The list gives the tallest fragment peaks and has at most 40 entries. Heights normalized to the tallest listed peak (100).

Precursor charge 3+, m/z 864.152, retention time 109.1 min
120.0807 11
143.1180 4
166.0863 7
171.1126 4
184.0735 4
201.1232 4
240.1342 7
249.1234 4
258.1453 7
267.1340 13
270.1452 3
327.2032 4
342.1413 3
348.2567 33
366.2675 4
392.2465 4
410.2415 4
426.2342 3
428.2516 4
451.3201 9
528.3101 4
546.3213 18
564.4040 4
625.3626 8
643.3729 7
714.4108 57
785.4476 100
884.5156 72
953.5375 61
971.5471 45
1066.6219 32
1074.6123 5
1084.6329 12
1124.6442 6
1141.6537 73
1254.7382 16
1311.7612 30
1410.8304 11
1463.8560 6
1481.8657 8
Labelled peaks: y1 +F at 166.0863; y2 +T at 267.1340; b3 +(+304.21)-GPS at 546.3213; b4 +P at 643.3729; b5 +A at 714.4108; b6 +A at 785.4476; b7 +V at 884.5156; b8 +S at 971.5471; b9 +L at 1084.6329; b10 +G at 1141.6537; b11 +L at 1254.7382; b12 +G at 1311.7612; b13 +V at 1410.8304; b14 +A at 1481.8657; y2-H2O at 249.1234; b3-H2O at 528.3101; b4-H2O at 625.3626; b8-H2O at 953.5375; b9-H2O at 1066.6219; b14-H2O at 1463.8560; int. AV-CO at 143.1180; int. AV at 171.1126; int. SL at 201.1232; int. PAA at 240.1342; int. AVS at 258.1453; int. LVN at 327.2032; int. PAAVS at 426.2342; imm. F at 120.0807
Candidates:
1. (+304.21)-GPSPAAVSLGLGVAVVSSLVNGSTF (prob. 99%)
Modifications: a TMTpro tag on the N-terminus
Monoisotopic mass: 2589.4339 Da
Bond coverage: 14 of 24
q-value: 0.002
Organism: Rattus norvegicus
Precursor neutral mass: 2589.434 Da
Specificity: one end was not made by the enzyme
Residues the ladder does not order: G1-S3, V15-S23

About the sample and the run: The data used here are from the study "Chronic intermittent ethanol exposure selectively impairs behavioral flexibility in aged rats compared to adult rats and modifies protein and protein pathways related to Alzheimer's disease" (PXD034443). The sample comes from Rattus norvegicus. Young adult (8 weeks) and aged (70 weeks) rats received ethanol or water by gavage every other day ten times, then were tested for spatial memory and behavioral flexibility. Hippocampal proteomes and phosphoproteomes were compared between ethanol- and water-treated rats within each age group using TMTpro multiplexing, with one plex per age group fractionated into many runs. The sample: material: hippocampus; time: aged (70 weeks old at start); tmt mix: ethanol gavage and water gavage rats; fraction: 8. Proteolytic enzyme: trypsin. Spectra were acquired on Q Exactive HF.